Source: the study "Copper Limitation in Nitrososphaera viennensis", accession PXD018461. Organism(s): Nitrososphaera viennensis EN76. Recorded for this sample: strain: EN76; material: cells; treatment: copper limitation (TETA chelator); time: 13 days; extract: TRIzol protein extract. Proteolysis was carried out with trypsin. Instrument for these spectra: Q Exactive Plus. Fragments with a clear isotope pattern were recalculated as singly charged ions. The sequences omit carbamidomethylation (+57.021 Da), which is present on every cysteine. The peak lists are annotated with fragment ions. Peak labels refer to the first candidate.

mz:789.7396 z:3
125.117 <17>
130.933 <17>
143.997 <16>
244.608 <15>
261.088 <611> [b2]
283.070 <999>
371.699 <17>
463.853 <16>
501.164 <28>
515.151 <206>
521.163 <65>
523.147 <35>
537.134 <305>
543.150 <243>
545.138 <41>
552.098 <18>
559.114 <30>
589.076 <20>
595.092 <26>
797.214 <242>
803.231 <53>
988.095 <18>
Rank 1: EMVQQSLQLMAQGKSGVLEYK
P(correct): 60%
Close rivals: something unlisted (40%)
Neutral mass: 2366.197 Da